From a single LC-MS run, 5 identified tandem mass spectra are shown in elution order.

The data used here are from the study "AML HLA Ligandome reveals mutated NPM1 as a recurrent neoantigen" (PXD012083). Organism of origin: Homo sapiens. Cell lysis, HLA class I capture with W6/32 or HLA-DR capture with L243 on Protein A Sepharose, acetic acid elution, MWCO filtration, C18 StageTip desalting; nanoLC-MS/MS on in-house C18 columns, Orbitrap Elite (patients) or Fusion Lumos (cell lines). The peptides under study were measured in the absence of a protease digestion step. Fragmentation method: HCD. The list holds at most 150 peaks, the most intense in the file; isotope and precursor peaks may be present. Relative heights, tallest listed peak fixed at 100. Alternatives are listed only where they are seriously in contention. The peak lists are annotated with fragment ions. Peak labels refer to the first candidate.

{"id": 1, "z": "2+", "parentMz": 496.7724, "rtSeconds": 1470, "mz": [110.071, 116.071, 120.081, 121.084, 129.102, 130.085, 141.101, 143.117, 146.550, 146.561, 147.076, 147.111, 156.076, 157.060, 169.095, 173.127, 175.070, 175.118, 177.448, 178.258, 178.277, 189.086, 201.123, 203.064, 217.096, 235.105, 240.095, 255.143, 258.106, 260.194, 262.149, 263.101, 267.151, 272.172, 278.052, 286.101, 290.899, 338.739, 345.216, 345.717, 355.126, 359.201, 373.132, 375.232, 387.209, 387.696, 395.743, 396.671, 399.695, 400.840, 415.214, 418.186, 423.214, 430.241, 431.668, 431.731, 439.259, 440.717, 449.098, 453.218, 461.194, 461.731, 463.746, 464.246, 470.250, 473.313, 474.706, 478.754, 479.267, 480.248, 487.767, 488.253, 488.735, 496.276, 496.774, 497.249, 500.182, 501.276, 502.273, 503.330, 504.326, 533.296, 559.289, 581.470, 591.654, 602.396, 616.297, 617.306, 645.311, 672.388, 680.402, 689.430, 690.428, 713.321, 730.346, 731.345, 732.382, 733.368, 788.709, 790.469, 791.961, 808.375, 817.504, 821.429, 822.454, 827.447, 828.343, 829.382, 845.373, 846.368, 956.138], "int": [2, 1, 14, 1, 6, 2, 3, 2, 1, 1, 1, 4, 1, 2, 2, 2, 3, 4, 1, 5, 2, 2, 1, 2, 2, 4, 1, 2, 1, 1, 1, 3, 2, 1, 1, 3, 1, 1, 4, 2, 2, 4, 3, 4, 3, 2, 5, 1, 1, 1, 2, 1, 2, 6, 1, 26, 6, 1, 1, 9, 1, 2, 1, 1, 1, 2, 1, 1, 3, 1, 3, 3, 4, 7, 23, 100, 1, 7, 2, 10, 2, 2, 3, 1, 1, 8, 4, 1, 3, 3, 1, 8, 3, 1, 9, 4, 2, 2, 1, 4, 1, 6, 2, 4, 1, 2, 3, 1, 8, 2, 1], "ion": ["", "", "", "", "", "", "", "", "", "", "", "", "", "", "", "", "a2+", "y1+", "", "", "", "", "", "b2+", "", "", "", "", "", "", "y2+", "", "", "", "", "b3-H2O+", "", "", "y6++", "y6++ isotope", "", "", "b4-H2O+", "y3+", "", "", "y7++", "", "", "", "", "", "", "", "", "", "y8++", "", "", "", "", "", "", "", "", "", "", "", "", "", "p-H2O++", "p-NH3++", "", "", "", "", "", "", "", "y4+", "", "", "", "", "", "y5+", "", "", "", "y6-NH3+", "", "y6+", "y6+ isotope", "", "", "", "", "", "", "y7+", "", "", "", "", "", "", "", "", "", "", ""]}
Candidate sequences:
1) DSTSVKISR, probability 99%
Precursor mass error: +0.4 ppm
Probably mixed in: FDNDAASPR [z=2] - b2+ 263.101, y2+ 272.172, y3+ 359.201, y4+ 430.241, y5+ 501.276, y6+ 616.297, y7+ 730.346, y8+ 845.373

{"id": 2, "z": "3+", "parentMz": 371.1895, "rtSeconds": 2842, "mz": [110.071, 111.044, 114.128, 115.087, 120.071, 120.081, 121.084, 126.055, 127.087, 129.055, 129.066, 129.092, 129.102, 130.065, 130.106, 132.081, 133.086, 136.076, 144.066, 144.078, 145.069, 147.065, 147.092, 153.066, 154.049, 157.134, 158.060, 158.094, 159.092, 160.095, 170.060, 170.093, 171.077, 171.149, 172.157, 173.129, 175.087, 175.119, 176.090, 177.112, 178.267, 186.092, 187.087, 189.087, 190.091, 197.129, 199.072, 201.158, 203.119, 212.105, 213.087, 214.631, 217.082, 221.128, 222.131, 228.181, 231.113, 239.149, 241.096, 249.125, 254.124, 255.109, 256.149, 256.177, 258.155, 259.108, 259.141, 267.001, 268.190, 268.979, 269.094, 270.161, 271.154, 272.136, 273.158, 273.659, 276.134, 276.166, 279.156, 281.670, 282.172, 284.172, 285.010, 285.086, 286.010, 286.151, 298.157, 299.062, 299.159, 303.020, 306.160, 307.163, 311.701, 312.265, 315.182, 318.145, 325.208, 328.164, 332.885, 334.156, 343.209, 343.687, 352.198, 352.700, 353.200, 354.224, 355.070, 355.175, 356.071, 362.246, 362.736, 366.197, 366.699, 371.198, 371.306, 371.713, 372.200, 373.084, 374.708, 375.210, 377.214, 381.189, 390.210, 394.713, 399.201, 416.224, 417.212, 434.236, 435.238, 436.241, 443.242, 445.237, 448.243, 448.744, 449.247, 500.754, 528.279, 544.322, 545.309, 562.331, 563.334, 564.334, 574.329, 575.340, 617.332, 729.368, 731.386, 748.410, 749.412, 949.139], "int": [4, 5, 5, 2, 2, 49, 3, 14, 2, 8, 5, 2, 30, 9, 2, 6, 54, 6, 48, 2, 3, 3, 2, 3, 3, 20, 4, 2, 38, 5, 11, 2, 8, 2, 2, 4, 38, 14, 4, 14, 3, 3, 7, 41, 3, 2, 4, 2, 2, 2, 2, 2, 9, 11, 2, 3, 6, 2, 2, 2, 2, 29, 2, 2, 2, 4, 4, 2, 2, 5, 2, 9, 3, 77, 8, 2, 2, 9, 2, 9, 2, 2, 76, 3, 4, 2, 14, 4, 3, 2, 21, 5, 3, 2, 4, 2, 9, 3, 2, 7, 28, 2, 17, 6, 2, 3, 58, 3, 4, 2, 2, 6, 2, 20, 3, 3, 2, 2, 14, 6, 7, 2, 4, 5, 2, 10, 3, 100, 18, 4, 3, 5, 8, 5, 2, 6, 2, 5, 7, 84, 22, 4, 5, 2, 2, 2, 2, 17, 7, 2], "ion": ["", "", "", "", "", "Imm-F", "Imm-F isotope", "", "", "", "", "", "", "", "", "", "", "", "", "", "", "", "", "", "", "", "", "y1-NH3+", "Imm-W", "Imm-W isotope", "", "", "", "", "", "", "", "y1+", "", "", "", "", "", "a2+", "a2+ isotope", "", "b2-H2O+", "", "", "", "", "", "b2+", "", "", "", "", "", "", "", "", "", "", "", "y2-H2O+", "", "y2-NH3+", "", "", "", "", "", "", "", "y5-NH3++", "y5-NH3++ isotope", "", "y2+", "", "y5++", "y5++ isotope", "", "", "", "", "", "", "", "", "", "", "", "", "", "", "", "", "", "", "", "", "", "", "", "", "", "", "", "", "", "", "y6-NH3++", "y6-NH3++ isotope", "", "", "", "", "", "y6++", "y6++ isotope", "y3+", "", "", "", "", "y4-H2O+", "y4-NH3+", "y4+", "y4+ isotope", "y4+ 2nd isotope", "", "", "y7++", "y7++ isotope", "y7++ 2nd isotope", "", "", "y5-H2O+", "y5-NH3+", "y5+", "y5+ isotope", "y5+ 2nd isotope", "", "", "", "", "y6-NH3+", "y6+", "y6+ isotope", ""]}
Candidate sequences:
1) DTFWKGTTR, probability 99%
Precursor mass error: +0.8 ppm

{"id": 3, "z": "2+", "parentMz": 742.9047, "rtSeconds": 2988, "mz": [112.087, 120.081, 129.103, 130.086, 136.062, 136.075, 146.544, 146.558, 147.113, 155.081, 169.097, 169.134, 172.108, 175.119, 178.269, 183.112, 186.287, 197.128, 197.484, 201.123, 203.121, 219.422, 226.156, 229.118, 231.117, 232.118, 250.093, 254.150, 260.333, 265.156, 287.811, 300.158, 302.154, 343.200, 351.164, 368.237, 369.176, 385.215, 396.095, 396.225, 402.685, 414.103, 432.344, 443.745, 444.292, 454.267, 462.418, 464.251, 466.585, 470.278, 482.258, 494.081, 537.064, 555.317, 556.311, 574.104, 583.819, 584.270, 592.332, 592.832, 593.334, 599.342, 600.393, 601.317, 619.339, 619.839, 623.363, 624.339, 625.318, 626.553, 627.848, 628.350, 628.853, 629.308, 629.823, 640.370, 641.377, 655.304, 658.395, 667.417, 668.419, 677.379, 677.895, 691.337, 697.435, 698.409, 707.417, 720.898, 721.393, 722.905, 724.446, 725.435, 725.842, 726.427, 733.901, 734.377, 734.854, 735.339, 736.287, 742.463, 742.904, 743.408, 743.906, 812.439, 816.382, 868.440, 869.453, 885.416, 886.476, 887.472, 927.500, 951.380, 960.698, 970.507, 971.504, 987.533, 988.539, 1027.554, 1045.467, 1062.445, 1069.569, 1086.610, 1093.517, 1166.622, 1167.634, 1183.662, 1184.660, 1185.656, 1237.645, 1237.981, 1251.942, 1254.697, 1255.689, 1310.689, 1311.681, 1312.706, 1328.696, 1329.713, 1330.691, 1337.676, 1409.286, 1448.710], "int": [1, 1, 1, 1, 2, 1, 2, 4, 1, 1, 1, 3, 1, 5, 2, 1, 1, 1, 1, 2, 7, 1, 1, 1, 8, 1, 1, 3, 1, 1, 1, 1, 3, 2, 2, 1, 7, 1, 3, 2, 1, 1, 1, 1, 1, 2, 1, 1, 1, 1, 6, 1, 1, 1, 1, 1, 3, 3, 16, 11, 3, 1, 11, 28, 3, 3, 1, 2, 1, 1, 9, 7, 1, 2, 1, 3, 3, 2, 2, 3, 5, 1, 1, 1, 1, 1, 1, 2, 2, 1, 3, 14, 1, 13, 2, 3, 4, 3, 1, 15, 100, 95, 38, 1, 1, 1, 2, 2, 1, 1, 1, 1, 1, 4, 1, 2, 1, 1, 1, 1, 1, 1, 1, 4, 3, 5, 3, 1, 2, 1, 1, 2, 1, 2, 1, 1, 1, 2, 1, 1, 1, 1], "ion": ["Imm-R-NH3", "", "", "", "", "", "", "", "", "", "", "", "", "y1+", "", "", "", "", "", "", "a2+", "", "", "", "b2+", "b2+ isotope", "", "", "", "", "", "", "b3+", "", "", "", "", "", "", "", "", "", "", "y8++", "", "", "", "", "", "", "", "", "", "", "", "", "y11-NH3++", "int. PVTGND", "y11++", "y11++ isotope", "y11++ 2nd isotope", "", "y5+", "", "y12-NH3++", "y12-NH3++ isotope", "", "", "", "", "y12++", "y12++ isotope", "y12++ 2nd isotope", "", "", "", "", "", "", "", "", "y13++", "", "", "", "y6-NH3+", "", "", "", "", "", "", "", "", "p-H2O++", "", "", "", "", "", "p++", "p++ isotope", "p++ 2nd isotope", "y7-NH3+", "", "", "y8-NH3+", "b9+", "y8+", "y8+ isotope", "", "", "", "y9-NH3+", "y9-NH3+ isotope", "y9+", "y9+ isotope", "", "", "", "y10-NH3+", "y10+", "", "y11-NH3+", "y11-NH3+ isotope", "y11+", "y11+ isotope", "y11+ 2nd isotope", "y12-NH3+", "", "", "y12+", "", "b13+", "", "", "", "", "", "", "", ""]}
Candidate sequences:
1) MVAPVTGNDVGIRR, probability 99%
Precursor mass error: +1.3 ppm

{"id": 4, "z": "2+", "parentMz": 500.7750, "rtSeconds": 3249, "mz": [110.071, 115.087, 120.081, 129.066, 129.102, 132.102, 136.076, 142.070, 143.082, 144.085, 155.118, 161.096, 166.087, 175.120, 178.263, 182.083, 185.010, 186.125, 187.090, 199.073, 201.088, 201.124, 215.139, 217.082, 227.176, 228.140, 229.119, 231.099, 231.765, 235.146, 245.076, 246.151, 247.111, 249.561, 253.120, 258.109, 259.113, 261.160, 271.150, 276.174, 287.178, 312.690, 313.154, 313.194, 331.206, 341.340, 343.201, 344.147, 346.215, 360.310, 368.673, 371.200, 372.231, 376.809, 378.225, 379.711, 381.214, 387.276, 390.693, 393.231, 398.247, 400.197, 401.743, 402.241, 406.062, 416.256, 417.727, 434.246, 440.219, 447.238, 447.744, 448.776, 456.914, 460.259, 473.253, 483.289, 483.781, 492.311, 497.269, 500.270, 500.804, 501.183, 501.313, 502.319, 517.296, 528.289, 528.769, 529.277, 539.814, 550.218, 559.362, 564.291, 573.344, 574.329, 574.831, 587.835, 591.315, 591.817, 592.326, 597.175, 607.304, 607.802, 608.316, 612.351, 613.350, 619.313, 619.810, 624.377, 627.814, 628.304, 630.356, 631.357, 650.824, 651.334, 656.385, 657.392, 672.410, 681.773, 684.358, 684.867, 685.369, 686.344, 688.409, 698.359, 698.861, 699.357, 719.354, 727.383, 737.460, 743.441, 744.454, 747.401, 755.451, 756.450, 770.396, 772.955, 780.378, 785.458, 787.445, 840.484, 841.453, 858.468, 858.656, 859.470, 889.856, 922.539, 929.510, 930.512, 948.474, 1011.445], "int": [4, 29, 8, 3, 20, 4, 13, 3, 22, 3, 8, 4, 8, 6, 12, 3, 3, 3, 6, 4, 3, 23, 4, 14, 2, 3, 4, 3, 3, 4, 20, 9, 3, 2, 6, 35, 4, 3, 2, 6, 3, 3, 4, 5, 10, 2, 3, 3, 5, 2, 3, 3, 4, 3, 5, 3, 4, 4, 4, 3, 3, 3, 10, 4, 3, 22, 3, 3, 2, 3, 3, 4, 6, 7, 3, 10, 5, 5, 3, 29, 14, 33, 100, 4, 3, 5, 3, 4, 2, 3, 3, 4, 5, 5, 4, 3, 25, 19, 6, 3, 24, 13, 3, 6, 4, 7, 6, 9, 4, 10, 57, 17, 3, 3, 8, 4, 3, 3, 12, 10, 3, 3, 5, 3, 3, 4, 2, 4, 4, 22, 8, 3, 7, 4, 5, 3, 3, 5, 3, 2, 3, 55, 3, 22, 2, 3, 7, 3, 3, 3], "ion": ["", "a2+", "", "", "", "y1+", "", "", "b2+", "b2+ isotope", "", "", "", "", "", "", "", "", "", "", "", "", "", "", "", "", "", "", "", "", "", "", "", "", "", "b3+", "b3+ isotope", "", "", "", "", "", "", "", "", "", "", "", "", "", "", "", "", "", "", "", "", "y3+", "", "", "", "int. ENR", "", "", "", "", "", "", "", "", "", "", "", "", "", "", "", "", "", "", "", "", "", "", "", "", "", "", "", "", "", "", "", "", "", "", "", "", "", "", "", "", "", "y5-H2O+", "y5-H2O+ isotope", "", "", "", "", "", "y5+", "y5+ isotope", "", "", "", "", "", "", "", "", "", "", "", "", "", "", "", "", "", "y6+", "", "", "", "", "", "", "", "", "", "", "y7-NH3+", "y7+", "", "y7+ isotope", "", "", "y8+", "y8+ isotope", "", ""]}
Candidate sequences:
1) AADIENRVL, probability 99%
Precursor mass error: +0.5 ppm

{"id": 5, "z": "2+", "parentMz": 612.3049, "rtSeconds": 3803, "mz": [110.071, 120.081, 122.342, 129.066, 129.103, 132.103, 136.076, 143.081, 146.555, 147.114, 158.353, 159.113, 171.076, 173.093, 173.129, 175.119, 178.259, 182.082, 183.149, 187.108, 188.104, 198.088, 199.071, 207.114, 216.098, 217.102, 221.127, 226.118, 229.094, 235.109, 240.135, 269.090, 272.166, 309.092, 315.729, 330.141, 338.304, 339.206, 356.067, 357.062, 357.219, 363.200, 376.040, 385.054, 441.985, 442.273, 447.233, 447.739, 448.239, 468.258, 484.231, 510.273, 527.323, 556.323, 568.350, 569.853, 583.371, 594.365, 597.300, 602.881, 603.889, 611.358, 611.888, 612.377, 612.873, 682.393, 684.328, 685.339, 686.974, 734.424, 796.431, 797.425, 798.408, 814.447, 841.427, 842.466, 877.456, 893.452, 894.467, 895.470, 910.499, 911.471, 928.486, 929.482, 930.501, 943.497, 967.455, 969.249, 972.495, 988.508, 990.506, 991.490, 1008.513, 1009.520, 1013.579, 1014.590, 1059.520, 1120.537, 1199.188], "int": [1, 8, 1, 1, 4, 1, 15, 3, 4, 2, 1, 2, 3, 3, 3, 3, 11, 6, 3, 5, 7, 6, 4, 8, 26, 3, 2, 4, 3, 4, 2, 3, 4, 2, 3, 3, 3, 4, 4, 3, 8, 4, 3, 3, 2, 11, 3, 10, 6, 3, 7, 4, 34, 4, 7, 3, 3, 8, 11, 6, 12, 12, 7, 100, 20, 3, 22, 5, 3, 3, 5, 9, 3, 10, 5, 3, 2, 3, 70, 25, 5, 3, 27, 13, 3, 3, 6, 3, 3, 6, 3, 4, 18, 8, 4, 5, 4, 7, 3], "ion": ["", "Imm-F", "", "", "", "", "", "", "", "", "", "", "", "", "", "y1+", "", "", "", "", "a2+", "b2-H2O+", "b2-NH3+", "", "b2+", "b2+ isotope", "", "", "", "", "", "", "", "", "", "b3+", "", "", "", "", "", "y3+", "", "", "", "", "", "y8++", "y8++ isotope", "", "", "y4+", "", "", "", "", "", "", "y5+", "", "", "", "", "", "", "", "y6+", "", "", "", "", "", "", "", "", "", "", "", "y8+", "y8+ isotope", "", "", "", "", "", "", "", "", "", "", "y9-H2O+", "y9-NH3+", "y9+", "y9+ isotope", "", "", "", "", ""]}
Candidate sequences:
1) NTNPLSSFSTR, probability 99%
Precursor mass error: +0.8 ppm